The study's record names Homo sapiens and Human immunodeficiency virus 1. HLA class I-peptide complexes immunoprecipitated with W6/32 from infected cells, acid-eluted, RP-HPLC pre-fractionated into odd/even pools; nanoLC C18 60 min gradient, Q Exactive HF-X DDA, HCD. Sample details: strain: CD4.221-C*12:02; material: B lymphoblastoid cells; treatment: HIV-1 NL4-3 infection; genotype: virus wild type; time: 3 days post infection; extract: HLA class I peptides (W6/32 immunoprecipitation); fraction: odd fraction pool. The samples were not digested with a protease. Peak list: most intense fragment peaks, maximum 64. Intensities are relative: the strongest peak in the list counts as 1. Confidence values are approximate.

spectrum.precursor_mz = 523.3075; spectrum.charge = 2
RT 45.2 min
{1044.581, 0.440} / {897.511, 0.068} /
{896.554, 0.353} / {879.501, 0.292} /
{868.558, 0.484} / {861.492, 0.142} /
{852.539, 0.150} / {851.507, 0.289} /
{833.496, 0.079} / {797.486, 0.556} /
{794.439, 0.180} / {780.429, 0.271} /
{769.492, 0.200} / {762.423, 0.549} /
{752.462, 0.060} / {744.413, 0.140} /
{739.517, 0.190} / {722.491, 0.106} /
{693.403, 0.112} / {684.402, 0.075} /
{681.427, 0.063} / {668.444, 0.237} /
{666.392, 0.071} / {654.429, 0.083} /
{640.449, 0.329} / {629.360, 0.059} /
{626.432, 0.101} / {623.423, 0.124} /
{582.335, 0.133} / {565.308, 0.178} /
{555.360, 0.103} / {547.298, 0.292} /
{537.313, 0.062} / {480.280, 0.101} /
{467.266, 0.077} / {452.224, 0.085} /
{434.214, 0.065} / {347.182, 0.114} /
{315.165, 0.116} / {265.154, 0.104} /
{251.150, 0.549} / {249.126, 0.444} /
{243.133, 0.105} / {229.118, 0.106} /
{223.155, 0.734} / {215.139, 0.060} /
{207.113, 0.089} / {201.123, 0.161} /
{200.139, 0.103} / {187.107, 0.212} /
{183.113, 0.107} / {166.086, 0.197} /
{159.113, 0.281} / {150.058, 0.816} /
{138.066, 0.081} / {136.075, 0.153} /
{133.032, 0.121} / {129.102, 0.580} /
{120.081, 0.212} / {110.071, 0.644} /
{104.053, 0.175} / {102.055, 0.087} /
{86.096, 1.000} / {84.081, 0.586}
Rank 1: KAKNLIEVM, very high
Modifications: none
Precursor error: +0.3 ppm
Cleavages seen: 5 of 8
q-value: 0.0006
Source protein: Sorting and assembly machinery component 50 homolog (SAMM50, Q9Y512)
Neutral mass: 1044.600 Da
Marked peaks: {"imm. K-NH3": 84.081, "imm. L/I": 86.096, "imm. E": 102.055, "imm. M": 104.053, "y1+": 150.058, "b2-NH3+": 183.113, "b2+": 200.139, "y2+": 249.126, "b5+": 555.360, "a6+": 640.449, "b6+": 668.444, "a7+": 769.492, "b7+": 797.486, "a8+": 868.558, "b8+": 896.554}
Another precursor seems to contribute: HINSIKSVF/2 at m/z 522.80, with y1+ 166.086, b2+ 251.150, y2+ 265.154, b4+ 452.224, y4+ 480.280, b5+ 565.308, b6+ 693.403, b7+ 780.429, y7+ 794.439, b8+ 879.501